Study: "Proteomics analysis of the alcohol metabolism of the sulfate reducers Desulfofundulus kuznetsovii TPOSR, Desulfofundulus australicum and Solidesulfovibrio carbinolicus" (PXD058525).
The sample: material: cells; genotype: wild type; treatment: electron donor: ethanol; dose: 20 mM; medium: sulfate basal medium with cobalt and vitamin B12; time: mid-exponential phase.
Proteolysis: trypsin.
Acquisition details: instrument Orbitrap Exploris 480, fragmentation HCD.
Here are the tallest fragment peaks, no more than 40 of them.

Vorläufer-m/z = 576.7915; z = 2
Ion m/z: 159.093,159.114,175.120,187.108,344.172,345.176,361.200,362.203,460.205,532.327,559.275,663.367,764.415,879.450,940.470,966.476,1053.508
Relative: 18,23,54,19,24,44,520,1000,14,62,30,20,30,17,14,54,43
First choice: VSSDTMPLFR (confidence 99%)
Modified residues: none; Chemical formula: C50H81N13O16S; Theoretical neutral mass: 1151.5645 Da; Share of listed intensity explained: 16%; Measured neutral mass: 1151.568 Da
Peak labels: 175.120 (y1) | 532.327 (y4) | 663.367 (y5) | 764.415 (y6) | 879.450 (y7) | 966.476 (y8) | 1053.508 (y9) | 187.108 (b2) | 159.114 (a2)